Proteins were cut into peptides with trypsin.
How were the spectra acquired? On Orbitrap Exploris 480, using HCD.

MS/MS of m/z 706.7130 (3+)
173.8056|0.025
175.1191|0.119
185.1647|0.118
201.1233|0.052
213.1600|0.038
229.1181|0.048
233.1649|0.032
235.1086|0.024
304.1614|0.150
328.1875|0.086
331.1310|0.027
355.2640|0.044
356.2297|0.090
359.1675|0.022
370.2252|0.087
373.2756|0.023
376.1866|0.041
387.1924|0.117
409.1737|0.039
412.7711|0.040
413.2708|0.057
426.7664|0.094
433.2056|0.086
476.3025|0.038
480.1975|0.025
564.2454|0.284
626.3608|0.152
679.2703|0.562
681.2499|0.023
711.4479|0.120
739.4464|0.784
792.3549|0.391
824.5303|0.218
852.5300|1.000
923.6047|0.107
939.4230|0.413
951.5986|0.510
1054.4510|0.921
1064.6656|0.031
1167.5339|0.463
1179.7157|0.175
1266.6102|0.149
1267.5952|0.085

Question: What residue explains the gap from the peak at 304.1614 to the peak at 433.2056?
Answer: Delta = 129.0442; match: glutamate (E) (residue mass 129.0426).

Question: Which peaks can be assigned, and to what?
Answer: [(175.1191, "y1"), (304.1614, "y2"), (433.2056, "y3"), (564.2454, "y4"), (679.2703, "y5"), (792.3549, "y6"), (939.4230, "y7"), (1054.4510, "y8"), (1167.5339, "y9"), (1266.6102, "y10"), (626.3608, "b6"), (739.4464, "b7"), (370.2252, "b7 2+"), (852.5300, "b8"), (426.7664, "b8 2+"), (951.5986, "b9"), (476.3025, "b9 2+"), (1179.7157, "b11"), (331.1310, "y5-H2O 2+"), (711.4479, "a7"), (824.5303, "a8"), (923.6047, "a9"), (185.1647, "internal-IV-CO"), (201.1233, "internal-DL-CO"), (213.1600, "internal-IV"), (229.1181, "internal-DL"), (328.1875, "internal-VID"), (376.1866, "internal-IDF")]

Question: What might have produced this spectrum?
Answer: LRDLAGLIVIDFIDMEER (confidence 99%)